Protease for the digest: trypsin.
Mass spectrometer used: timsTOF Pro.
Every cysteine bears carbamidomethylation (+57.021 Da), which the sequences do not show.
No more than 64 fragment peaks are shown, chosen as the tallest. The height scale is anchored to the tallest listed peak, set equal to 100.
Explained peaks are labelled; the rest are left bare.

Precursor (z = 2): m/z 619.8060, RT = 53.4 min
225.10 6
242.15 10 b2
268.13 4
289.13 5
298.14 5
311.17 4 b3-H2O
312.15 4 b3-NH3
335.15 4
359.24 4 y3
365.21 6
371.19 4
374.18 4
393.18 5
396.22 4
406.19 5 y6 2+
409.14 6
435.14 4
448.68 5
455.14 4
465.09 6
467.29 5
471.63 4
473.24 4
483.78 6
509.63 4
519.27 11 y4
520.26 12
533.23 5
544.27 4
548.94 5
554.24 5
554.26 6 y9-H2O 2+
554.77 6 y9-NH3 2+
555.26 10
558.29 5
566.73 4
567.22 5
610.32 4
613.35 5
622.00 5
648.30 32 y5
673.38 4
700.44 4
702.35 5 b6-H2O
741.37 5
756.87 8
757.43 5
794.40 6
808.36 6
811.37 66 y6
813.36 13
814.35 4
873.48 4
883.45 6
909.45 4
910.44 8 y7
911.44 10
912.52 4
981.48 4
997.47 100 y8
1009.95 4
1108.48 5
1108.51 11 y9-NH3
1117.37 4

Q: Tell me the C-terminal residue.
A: Arginine, i.e. R.

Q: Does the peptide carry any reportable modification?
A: No, there is none to report.

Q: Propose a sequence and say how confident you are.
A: LQSVYECIAR
Confidence: confident

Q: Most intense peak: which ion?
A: Ion: y8. m/z: 997.47. Corresponds to the last 8 residues (SVYECIAR), charge 1+.

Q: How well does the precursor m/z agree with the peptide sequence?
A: Calculated m/z 619.8135 implies an error of -12.1 ppm.

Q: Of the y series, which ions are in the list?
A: y3, y4, y5, y6, y7 and y8.

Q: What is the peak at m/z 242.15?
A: At m/z 242.15: b2, corresponding to the first 2 residues (LQ), charge 1+.